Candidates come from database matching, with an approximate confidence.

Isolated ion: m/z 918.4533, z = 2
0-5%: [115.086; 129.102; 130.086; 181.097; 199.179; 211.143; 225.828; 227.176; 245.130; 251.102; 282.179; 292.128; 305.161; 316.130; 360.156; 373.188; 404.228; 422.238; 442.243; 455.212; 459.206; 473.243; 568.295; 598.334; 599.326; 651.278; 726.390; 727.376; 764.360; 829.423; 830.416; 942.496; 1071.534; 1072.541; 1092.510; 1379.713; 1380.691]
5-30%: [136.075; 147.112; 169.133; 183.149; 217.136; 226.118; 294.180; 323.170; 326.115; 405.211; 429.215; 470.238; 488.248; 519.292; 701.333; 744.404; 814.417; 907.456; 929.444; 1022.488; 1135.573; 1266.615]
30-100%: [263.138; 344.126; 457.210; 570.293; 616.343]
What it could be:
* C[+39.9949]TVLLMLDYQPPQFK | 0.70
Observed mass: 1834.892 Da
Annotation:
m/z 129.102: y1-H2O
m/z 130.086: y1-NH3
m/z 136.075: imm Y
m/z 147.112: y1
m/z 199.179: int LL-CO
m/z 217.136: int LM-CO
m/z 226.118: int QP
m/z 227.176: int LL
m/z 245.130: int LM
m/z 292.128: int YQ
m/z 294.180: y2
m/z 316.130: a3
m/z 323.170: int QPP
m/z 326.115: b3-H2O
m/z 344.126: b3
m/z 360.156: int MLD
m/z 373.188: int PQF
m/z 404.228: y3-H2O
m/z 405.211: y3-NH3
m/z 422.238: y3
m/z 429.215: a4
m/z 457.210: b4
m/z 470.238: int PPQF
m/z 473.243: int LMLD
m/z 519.292: y4
m/z 568.295: y9^2
m/z 570.293: b5
m/z 616.343: y5
m/z 701.333: b6
m/z 727.376: y6-NH3
m/z 744.404: y6
m/z 814.417: b7
m/z 907.456: y7
m/z 929.444: b8
m/z 1022.488: y8
m/z 1092.510: b9
m/z 1135.573: y9
m/z 1266.615: y10

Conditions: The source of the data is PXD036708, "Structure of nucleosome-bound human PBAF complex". The sample was sourced from Homo sapiens. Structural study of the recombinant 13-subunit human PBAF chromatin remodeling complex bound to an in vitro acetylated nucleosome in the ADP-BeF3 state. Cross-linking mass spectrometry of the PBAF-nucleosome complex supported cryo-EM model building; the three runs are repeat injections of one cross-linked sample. Experimental condition: strain: Expi293F; material: purified recombinant PBAF complex bound to acetylated nucleosome; treatment: DSS cross-linking with ADP-BeF3. Enzyme: trypsin. These are HCD spectra acquired on Q Exactive.